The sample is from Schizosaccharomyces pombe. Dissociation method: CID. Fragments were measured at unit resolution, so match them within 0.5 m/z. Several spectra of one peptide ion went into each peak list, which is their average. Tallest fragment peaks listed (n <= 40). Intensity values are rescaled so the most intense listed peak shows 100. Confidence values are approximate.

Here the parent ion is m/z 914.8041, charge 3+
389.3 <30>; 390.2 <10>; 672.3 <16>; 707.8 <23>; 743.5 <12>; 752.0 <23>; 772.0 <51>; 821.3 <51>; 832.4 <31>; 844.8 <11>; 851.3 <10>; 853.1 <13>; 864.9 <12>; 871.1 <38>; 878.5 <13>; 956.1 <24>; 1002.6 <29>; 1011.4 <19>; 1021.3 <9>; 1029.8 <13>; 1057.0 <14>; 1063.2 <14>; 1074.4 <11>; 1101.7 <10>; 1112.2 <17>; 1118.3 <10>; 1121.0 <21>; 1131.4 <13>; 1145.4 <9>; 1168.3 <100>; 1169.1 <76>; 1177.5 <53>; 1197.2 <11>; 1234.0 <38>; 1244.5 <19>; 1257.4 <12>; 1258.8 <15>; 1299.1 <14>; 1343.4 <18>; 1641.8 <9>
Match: IGNNC(cam)SIEDGAIVAAGVVIGDNTIIEK
P(correct): 90%
Modified residues: carbamidomethylation on C5
Elemental formula: C116H196N32O42S
Theoretical neutral mass: 2741.3906 Da
Matched intensity: 53%
From protein: Translation initiation factor eIF2B subunit epsilon (tif225, P56287)
Species: Schizosaccharomyces pombe
Fragment annotation: 1177.5 = b24++; 772.0 = b16++; 821.3 = b17++; 1234.0 = b25++; 832.4 = y7; 389.3 = y3; 1002.6 = y9; 956.1 = b20++; 707.8 = b14++; 1121.0 = b23++; 1244.5 = b12; 1343.4 = b13; 1112.2 = b23-H2O++; 672.3 = b13++; 1299.1 = b26++; 1131.4 = b11; 743.5 = b15++; 1101.7 = y10; 390.2 = y3 isotope; 1641.8 = b17